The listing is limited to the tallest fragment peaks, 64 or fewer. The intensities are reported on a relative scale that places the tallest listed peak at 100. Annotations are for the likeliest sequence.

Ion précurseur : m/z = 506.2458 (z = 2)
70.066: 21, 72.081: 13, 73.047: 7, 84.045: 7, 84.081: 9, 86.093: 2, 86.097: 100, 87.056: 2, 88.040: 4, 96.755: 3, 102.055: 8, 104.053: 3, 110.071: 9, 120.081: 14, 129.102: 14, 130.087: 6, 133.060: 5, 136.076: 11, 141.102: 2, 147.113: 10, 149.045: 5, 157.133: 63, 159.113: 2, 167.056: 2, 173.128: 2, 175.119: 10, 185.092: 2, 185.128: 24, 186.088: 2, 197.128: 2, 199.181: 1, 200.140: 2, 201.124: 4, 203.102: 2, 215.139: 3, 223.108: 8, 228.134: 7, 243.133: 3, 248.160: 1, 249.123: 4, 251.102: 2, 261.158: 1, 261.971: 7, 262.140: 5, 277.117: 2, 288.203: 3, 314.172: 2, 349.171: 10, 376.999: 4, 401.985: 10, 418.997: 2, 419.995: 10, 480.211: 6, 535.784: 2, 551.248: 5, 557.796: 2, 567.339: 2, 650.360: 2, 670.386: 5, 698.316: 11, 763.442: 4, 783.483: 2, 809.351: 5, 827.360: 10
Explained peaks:
ion	m/z
y1 +K	147.113
y2 +D	262.140
y3 +S	349.171
y4 +M	480.211
y5 +A	551.248
y6 +F	698.316
y7 +E	827.360
b2 +AL	185.128
b3 +E	314.172
y1-H2O	129.102
y1-NH3	130.087
y7-H2O	809.351
a2	157.133
int LE-CO	215.139
int LE	243.133
int EF-CO	249.123
int EF	277.117
imm E-H2O	84.045
imm K-NH3	84.081
imm L/I	86.097
imm D	88.040
imm E	102.055
imm M	104.053
imm F	120.081
Sequences that fit:
1. ALEFAMSDK [firm, 99%]
Formula: C44H70N10O15S
Calculated mass: 1010.4743 Da
Source protein: Aminopeptidase (TRIADDRAFT_22803, B3RRX5)
Residues: 758-766
Order not fixed by the main ion series: A1-L2

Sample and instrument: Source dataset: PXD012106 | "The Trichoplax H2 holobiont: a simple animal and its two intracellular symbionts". The sample was sourced from Trichoplax sp. H2. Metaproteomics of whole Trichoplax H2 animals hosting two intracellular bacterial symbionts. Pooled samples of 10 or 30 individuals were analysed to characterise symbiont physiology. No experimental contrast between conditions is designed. Sample conditions: material: whole animals. Cleaved with trypsin. MS/MS on Q Exactive, fragmentation by HCD.